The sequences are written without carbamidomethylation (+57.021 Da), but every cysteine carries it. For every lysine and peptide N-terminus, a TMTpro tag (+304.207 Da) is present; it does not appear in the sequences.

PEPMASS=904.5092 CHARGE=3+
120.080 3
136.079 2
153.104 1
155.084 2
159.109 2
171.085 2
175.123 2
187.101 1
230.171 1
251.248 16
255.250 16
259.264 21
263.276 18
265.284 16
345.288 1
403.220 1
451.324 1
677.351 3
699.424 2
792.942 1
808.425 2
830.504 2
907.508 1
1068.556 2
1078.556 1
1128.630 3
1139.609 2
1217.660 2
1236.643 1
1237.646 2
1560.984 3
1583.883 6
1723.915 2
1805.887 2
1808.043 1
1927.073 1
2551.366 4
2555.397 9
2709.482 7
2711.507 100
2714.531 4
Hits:
#1 EGADMLMVKPGLPYLDVVR (prob. 0.60)
Annotated peaks:
* 1128.63 = y10
* 830.50 = y12++
* 677.35 = b4
* 1583.88 = b9
* 2711.51 = p

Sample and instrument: Sampled organism(s): Cricetulus griseus. Sample conditions: run type: fraction series; strain: CHO-K1 GS; material: cells; extract: tryptic peptides, high pH reversed-phase fraction; fraction: fraction 3. The protein sample was treated with trypsin for digestion. Instrument of acquisition: timsTOF Pro.